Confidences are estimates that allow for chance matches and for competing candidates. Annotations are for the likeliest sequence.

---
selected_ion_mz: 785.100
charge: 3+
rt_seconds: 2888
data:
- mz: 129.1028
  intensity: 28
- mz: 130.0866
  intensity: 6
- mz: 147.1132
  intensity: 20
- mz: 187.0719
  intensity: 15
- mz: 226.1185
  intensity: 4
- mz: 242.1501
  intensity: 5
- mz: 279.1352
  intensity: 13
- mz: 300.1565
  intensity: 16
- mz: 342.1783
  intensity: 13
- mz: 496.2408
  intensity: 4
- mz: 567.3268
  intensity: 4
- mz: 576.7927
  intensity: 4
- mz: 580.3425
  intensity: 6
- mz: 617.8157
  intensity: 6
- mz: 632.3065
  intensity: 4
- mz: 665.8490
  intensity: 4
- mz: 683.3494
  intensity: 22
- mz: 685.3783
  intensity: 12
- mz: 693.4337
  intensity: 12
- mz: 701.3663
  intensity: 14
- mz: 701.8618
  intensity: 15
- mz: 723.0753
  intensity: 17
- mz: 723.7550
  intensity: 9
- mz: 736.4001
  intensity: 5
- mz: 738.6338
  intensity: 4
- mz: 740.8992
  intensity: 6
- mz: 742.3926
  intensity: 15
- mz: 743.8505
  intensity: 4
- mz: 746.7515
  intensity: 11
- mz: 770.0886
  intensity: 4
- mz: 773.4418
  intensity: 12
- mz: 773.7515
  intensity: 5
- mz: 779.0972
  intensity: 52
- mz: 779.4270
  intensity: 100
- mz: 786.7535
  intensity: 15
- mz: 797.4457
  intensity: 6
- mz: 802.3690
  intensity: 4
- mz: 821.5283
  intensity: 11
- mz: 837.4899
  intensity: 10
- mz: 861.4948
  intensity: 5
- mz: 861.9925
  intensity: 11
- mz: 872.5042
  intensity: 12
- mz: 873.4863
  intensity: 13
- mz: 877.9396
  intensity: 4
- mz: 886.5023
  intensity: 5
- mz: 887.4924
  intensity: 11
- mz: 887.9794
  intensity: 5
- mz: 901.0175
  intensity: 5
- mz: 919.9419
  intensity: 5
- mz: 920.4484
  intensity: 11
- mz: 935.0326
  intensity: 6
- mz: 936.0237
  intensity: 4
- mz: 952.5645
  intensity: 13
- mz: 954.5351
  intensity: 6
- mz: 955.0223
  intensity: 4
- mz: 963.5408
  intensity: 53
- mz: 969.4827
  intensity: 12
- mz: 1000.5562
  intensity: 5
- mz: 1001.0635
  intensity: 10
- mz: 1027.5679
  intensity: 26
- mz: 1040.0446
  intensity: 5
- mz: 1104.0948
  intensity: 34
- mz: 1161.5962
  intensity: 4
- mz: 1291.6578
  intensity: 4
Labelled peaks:
147.1132: y1
580.3425: y5
693.4337: y6
821.5283: y7
952.5645: y8
740.8992: y13^2
797.4457: y14^2
861.4948: y15^2
935.0326: y16^2
963.5408: y17^2
1027.5679: y18^2
685.3783: y18^3
723.0753: y19^3
746.7515: y20^3
187.0719: b2
300.1565: b3
632.3065: b6
873.4863: b8
665.8490: b12^2
701.3663: b13^2
1040.0446: b19^2
1104.0948: b20^2
129.1028: y1-H2O
130.0866: y1-NH3
954.5351: y17-H2O^2
955.0223: y17-NH3^2
742.3926: b7-H2O
779.0972: prec-H2O^3
779.4270: prec-NH3^3
242.1501: internal LQ
701.8618: b13^2 M+1
Proposed sequence: DALQGFKITQNNAMKISFAKK
Confidence: near certain
Modifications: none; Theoretical neutral mass: 2352.2624 Da; Matched intensity: 69%; Bond coverage: 15 of 20; Organism: Homo sapiens

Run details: Sample species: Homo sapiens. The digesting enzyme was trypsin. Spectra were acquired by HCD fragmentation.